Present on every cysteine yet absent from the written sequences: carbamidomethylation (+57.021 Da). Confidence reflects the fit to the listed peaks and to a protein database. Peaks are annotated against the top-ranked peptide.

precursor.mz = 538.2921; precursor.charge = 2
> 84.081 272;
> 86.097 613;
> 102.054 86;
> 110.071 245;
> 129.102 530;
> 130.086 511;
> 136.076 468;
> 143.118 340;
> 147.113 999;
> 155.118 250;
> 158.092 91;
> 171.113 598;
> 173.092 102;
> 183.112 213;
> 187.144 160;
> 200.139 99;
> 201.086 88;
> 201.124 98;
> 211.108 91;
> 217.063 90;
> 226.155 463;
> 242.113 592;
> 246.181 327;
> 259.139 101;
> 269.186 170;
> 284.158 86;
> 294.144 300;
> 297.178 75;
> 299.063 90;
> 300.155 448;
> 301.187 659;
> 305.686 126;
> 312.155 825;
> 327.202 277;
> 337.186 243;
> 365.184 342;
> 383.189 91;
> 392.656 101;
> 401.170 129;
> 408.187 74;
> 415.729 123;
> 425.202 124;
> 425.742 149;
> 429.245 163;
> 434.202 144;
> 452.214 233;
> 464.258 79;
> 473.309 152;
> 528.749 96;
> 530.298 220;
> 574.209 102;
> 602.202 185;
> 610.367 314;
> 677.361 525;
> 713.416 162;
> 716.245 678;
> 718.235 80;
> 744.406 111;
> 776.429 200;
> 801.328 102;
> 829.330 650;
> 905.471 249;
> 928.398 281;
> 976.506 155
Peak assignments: immonium K-NH3 = 84.081; immonium E = 102.054; y1-H2O = 129.102; y1-NH3 = 130.086; a2 = 143.118; y1 = 147.113; b2 = 171.113; y3-NH3 = 284.158; b3 = 300.155; y3 = 301.187; y5 = 429.245; y6 = 530.298; y7 = 677.361; y8 = 776.429; y9 = 905.471; y10 = 976.506
Top candidate: VAEVFTGAPGK
Confidence in the match: near certain, 99%
Other candidates: -
Elemental formula: C49H78N12O15; Calculated monoisotopic mass: 1074.5710 Da; Backbone bonds with an ion: 8 of 10; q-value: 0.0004; From protein: ATP synthase subunit beta (atpD, P26527); Residues: 427-437; Measured neutral mass: 1074.570 Da

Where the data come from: Source species: Synechocystis sp. PCC 6803 substr. GT-S. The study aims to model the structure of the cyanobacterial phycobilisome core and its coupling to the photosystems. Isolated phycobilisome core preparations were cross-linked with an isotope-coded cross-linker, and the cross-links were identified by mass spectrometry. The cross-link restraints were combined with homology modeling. Sample details: treatment: BS3 chemical cross-linking. The peptides come from proteins digested with trypsin. Which instrument? Q Exactive HF.